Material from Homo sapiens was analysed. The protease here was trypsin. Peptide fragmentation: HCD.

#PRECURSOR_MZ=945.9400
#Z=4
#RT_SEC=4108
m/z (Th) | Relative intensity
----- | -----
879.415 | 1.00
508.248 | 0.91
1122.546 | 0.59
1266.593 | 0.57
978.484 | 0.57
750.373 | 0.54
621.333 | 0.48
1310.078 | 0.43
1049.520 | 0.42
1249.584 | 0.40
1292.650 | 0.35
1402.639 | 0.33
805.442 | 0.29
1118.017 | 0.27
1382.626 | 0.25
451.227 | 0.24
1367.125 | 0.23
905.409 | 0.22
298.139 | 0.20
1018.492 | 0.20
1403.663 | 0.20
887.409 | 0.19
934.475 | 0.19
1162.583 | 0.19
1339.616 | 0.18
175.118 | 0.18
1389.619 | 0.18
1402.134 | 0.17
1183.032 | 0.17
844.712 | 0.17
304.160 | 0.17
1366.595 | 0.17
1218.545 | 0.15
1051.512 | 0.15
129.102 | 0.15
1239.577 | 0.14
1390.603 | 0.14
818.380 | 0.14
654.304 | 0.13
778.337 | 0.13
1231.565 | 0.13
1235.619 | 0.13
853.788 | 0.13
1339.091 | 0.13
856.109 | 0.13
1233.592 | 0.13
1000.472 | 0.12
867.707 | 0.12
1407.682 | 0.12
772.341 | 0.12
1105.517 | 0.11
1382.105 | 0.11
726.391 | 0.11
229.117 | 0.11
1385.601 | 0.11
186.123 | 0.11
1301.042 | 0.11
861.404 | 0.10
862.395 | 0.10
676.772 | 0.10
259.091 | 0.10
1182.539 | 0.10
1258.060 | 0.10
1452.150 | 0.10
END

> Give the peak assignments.
* 175.118 = y1+ +R
* 304.160 = y2+ +E
* 451.227 = y3+ +F
* 508.248 = y4+ +G
* 621.333 = y5+ +L
* 750.373 = y6+ +E
* 879.415 = y7+ +E
* 978.484 = y8+ +V
* 1049.520 = y9+ +A
* 1118.017 = y20++
* 1182.539 = y21++ +E
* 1266.593 = y23++ +PA
* 844.712 = y23+++
* 1382.105 = y26++ +SGS
* 186.123 = b2+ +GK
* 818.380 = b8+
* 905.409 = b9+ +S
* 1018.492 = b10+ +I
* 1105.517 = b11+ +S
* 1249.584 = b13+ +GS
* 1310.078 = b26++
* 1366.595 = b27++ +L
* 1402.134 = b28++ +A
* 861.404 = y7-H2O+
* 862.395 = y7-NH3+
* 1258.060 = y23-NH3++
* 887.409 = b9-H2O+
* 1231.565 = b13-H2O+
* 229.117 = int. VE
* 259.091 = int. EE
* 298.139 = int. PAE
* 1183.032 = y21++ 13C
* 1402.639 = b28++ 13C

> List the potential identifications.
1) GKTTEETASISGSPAESSC[Carbamidomethyl]QVEHSSALAVEELGFER: very high

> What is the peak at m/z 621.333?
m/z 621.333 is y5+: the last 5 residues (LGFER), charge 1+.